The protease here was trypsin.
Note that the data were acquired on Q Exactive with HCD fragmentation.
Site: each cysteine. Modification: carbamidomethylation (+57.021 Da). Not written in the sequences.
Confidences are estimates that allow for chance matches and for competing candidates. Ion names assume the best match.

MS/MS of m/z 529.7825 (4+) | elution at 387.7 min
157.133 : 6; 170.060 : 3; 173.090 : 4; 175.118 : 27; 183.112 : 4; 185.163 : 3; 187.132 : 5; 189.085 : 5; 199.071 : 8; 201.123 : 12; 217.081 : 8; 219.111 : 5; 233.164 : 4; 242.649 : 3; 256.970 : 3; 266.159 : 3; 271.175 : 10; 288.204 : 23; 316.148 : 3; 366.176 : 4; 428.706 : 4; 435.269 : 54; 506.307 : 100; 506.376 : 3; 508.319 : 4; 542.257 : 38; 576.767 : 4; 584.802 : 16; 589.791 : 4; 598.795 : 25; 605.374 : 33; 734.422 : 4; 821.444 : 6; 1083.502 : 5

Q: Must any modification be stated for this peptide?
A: No, nothing to report.

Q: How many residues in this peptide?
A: Residue count: 18.

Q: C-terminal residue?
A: Arginine [R].

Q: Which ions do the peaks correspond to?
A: 175.118 -> y1, 189.085 -> int SE-28, 199.071 -> int SE-18, 201.123 -> a2, 217.081 -> int SE, 219.111 -> int AF, 266.159 -> int HK, 271.175 -> y2-17, 288.204 -> y2, 316.148 -> int VSE, 366.176 -> b3, 435.269 -> y3, 506.307 -> y4, 542.257 -> b9(2+), 589.791 -> b10-18(2+), 598.795 -> b10(2+), 605.374 -> y5, 734.422 -> y6, 821.444 -> y7, 1083.502 -> b9

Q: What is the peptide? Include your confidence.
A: DLHKPYEEALVSEVAFLR 0.99

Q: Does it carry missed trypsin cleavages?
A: No, none.

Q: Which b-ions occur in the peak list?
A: b3, b9 and b10.

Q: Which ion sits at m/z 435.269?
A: At m/z 435.269 the ion is y3, which denotes the last 3 residues (FLR), charge 1+.